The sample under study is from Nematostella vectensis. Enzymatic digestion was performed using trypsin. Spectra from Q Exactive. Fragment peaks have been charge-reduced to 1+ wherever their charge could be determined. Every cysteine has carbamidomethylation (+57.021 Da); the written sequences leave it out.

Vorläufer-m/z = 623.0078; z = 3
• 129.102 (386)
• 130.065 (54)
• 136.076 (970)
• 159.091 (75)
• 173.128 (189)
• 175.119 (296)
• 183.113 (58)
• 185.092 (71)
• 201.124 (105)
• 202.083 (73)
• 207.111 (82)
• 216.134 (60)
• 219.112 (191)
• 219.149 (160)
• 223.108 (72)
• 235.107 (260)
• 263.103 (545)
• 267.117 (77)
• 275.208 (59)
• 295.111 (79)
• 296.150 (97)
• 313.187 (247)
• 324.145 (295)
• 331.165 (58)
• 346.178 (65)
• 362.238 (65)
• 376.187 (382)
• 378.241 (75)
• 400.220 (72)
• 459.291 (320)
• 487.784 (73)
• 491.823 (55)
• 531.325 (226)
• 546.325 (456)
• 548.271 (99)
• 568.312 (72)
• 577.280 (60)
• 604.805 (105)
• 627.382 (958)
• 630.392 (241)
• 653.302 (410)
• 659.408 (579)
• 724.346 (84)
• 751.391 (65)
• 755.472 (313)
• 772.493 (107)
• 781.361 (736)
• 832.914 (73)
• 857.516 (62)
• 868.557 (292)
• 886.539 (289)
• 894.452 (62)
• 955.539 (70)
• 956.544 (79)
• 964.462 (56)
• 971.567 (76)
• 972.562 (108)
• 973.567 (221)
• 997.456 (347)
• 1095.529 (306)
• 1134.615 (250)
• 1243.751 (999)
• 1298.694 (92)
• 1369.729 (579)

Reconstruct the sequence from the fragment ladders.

Since the precursor at m/z 623.0078 has charge 3+, its neutral mass is 1866.002 Da.

y ladder, starting at 19.018 for water plus a proton, read from the C-terminus:
y2 275.208: +256.190 = tentatively K + K
y3 362.238: +87.030 = S
y4 459.291: +97.053 = P
y5 546.325: +87.034 = S
y6 659.408: +113.083 = L/I
y7 772.493: +113.085 = L/I
y8 886.539: +114.046 = N
y9 973.567: +87.028 = S
Final y -> MH+: 893.44 = a gap of unknown composition

b series (read from the N-terminus; start 1.007, a proton):
b2 324.145: +323.138 = maybe H + W; order not shown
b 653.302: +329.157 = a gap of unknown composition
b 781.361: +128.059 = Q
b 894.452: +113.091 = L/I
b 1095.529: +201.077 = maybe N + S; order not shown

Combined: <gap 323.138><gap 329.157>QLSNLLSPS<gap 256.190>. These steps give only the mass of each gap. Each L may be isoleucine.

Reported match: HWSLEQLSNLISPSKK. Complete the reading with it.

HW accounts for the 323.138 gap (calc. 323.138).
SLE accounts for the 329.157 gap (calc. 329.159).
KK accounts for the 256.190 gap (calc. 256.190).
Whole peptide: calculated 1866.000 Da, measured 1866.002.

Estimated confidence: near certain, 99%
Peak labels: 275.208 -> y2; 362.238 -> y3; 459.291 -> y4; 546.325 -> y5; 659.408 -> y6; 772.493 -> y7; 886.539 -> y8; 973.567 -> y9; 324.145 -> b2; 653.302 -> b5; 781.361 -> b6; 894.452 -> b7; 1095.529 -> b9; 548.271 -> b9^2; 604.805 -> b10^2; 129.102 -> y1-H2O; 755.472 -> y7-NH3; 378.241 -> y7-NH3^2; 956.544 -> y9-NH3; 964.462 -> b8-NH3; 296.150 -> a2; 313.187 -> int(PSK); 400.220 -> int(SPSK); 159.091 -> immonium W